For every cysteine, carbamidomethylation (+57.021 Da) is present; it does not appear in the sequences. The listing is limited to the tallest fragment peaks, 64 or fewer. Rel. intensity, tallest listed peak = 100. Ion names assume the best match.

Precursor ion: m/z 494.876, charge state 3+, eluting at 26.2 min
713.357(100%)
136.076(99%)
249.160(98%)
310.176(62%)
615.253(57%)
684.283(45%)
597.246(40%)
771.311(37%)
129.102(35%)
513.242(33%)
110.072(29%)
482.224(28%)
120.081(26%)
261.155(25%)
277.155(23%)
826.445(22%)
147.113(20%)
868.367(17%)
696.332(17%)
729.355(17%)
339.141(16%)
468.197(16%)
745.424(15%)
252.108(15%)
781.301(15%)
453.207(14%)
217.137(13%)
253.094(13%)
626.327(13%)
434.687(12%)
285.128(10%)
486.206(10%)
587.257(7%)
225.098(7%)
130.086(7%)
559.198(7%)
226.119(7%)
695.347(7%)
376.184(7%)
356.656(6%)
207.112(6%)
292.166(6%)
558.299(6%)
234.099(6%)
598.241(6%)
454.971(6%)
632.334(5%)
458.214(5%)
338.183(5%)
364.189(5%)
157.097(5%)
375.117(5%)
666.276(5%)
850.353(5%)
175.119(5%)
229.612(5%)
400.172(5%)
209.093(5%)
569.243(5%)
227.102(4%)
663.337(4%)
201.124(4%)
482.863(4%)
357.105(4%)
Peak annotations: 110.072 imm(H), 120.081 imm(F), 129.102 y1-H2O, 130.086 y1-NH3, 136.076 imm(Y), 147.113 y1, 209.093 internal-EP-H2O, 225.098 internal-HS, 227.102 internal-EP, 234.099 b3-H2O, 252.108 b3, 292.166 y2-H2O, 310.176 y2, 339.141 b4, 356.656 b7++, 375.117 internal-SDGD, 400.172 b8++, 434.687 y8++, 458.214 a5, 468.197 b5-H2O, 482.224 y4, 486.206 b5, 559.198 internal-PSSDGD, 587.257 a6, 597.246 y5, 615.253 b6, 666.276 y6-H2O, 684.283 y6, 771.311 y7, 850.353 y8-H2O, 868.367 y8
First choice: GGHSFEPSSDGDYK 99%
Formula: C63H87N17O25; Calculated mass: 1481.6059 Da; Bonds covered: 10 of 13; Residues the ladder does not order: G1-H3, G11-D12

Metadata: In terms of species, the sample is from Homo sapiens. Fragmentation by HCD.